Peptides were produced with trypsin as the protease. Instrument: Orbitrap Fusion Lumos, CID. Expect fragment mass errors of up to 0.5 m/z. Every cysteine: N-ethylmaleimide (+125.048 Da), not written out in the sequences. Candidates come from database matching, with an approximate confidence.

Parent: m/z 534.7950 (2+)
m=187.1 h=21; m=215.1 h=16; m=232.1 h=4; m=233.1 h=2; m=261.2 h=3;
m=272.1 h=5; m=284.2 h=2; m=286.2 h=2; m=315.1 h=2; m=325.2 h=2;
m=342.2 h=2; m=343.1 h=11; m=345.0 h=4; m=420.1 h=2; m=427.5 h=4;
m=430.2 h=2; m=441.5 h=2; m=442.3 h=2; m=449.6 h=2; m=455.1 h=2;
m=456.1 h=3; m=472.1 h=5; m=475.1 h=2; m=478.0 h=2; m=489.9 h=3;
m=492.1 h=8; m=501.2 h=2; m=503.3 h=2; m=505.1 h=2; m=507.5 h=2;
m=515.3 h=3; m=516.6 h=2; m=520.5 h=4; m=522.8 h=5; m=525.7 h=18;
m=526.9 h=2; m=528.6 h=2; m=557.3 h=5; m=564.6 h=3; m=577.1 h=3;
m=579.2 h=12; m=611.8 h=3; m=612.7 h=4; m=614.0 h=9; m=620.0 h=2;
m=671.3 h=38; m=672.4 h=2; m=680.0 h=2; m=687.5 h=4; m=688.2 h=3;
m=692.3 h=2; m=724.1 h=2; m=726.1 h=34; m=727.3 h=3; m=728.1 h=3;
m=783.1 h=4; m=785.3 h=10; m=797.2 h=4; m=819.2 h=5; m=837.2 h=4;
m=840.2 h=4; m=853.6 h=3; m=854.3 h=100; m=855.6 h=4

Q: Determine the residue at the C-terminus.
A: R, arginine.

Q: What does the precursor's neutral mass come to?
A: 1067.575 Da, calculated as (m/z − 1.00728) × 2.

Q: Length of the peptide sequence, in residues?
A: It has 10 residues.

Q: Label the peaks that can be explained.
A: a2 = 187.1, b2 = 215.1, y2 = 232.1, b3 = 272.1, b4 = 343.1, y3 = 345.0, b5-H2O = 472.1, y4 = 492.1, parent-H2O++ = 525.7, b6 = 577.1, y5 = 579.2, b7 = 724.1, y6 = 726.1, y6 iso1 = 727.3, y7 = 797.2, y8 = 854.3

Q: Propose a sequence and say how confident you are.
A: TIGAFSFLGR
Confidence: secure, 99%
Runners-up: none close

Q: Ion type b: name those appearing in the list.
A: b2, b3, b4, b6 and b7.

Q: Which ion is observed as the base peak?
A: At m/z 854.3: y8, corresponding to the last 8 residues (GAFSFLGR), charge 1+.